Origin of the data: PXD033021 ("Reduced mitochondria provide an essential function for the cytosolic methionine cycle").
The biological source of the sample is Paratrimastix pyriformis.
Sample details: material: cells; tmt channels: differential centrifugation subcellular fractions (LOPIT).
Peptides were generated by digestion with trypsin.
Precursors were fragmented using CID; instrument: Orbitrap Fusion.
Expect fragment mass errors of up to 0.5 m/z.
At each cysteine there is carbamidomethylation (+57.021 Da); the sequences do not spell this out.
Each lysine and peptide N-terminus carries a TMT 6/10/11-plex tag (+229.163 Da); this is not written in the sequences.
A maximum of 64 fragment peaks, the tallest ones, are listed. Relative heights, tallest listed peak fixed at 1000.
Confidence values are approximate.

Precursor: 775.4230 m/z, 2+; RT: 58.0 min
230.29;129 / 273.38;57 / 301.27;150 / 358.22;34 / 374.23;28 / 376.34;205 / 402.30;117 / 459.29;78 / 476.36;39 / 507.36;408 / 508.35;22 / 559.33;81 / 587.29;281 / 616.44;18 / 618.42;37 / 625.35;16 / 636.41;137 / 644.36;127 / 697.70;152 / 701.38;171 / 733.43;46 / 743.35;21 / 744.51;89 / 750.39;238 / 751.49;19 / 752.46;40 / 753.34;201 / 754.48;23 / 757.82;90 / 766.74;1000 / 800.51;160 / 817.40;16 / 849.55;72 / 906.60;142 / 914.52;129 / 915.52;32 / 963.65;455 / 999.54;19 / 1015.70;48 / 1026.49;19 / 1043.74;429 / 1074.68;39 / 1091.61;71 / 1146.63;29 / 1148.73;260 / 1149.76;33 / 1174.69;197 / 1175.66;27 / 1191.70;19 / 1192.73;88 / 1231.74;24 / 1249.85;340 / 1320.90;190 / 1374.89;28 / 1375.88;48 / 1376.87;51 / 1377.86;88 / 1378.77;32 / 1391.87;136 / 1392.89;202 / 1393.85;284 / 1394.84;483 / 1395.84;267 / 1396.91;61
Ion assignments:
y1 +K	376.34
y2 +M	507.36
y3 +E	636.41
y4 +N	750.39
y5 +V	849.55
y6 +G	906.60
y7 +G	963.65
y8 +Q	1091.61
y9 +G	1148.73
y10 +T	1249.85
b1 +A	301.27
b2 +T	402.30
b3 +G	459.29
b4 +Q	587.29
b5 +G	644.36
b6 +G	701.38
b7 +V	800.51
b8 +N	914.52
b9 +E	1043.74
b10 +M	1174.69
y1-H2O	358.22
y3-H2O	618.42
y4-NH3	733.43
y8-NH3	1074.68
y10-H2O	1231.74
b9-NH3	1026.49
a1	273.38
a2	374.23
a4	559.33
a9	1015.70
a10	1146.63
precursor-H2O++	766.74
y2 isotope	508.35
y4 isotope	751.49
b8 isotope	915.52
y9 isotope	1149.76
b10 isotope	1175.66
Match: ATGQGGVNEMK - 99%
PTMs: only the fixed ones
Chemical formula: C59[13C]8H114N16[15N]2O21S
Error: -1.4 ppm
Backbone bonds with an ion: 10 of 10
Protein: Actin binding protein (PAPYR_10646, A0ABQ8U8B9)
Order not shown by the fragments: none